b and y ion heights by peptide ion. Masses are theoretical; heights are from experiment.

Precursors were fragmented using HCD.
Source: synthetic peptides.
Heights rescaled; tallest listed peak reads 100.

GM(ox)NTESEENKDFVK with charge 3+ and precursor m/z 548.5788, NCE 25
147.113  4 y(1)
205.064  17 b(2)
319.107  3 b(3)
375.711  2 y(6)++
393.250  3 y(3)
420.155  3 b(4)
440.232  1 y(7)++
548.269  19 y(9)++
612.791  14 y(10)++
663.315  20 y(11)++
720.336  100 y(12)++
1095.532  2 y(9)

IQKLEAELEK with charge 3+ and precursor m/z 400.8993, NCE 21
147.113  11 y(1)
242.150  9 b(2)
276.155  4 y(2)
295.163  2 y(5)++
306.689  4 b(5)++
342.208  4 b(6)++
370.245  2 b(3)
389.239  15 y(3)
406.729  4 b(7)++
463.271  2 b(8)++
480.274  64 y(8)++
518.282  9 y(4)
527.793  4 b(9)++
544.303  100 y(9)++
589.319  19 y(5)
718.362  11 y(6)
812.451  4 b(7)
831.446  15 y(7)

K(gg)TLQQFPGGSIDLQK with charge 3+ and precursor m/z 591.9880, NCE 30
147.113  5 y(1)
275.171  3 y(2)
293.171  9 b(4)++
344.193  5 b(2)
357.201  8 b(5)++
388.255  7 y(3)
430.735  2 b(6)++
457.277  7 b(3)
457.751  78 y(9)++
503.282  6 y(4)
531.285  6 y(10)++
585.336  21 b(4)
616.366  3 y(5)
703.398  4 y(6)
713.394  53 b(5)
750.396  2 b(13)++
760.420  11 y(7)
817.441  33 y(8)
860.462  20 b(6)
914.494  100 y(9)
1061.563  2 y(10)

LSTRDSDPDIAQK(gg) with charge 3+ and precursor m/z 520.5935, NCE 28
195.111  2 y(2)++
201.123  15 b(2)
230.629  7 y(3)++
261.156  100 y(1)
287.171  5 y(4)++
388.183  28 b(7)++
389.214  29 y(2)
393.211  35 y(6)++
436.709  5 b(8)++
450.725  1 y(7)++
458.272  1 b(4)
460.251  63 y(3)
494.223  61 b(9)++
550.765  21 b(10)++
573.336  15 y(4)
586.283  8 b(11)++
650.312  2 b(12)++
660.331  4 b(6)
680.329  9 y(11)++
688.362  7 y(5)
723.845  21 y(12)++
775.358  85 b(7)
785.415  17 y(6)
987.438  73 b(9)
1100.522  7 b(10)
1171.559  4 b(11)